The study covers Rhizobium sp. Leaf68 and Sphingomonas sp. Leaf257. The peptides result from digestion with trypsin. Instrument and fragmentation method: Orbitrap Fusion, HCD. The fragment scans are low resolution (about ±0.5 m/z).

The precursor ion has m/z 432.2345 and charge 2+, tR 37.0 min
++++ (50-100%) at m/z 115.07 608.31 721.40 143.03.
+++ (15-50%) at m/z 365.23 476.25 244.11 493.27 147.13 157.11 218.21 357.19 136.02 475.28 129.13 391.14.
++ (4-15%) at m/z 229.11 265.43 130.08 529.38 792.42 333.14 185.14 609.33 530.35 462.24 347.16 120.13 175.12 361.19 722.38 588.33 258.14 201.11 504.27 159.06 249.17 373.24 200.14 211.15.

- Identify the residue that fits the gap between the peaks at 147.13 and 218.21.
  Subtraction gives 71.08, which matches the residue mass of alanine (A) (71.04).

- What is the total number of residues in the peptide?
  A total of 8 residues.

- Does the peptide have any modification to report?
  The answer is no.

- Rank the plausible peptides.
  AALDQFAK
Estimated confidence: secure

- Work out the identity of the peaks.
  115.07 -> a2+, 120.13 -> Imm-F, 129.13 -> y1-H2O+, 143.03 -> b2+, 147.13 -> y1+, 200.14 -> y2-H2O+, 201.11 -> y2-NH3+, 218.21 -> y2+, 347.16 -> y3-H2O+, 361.19 -> y6++, 365.23 -> y3+, 475.28 -> y4-H2O+, 476.25 -> y4-NH3+, 493.27 -> y4+, 608.31 -> y5+, 609.33 -> y5+ M+1, 721.40 -> y6+, 722.38 -> y6+ M+1, 792.42 -> y7+

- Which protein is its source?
  ATP synthase subunit alpha (atpA, A0A147HS48, Sphingomonas sanguinis), residues 499 to 506.

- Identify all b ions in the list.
  b2.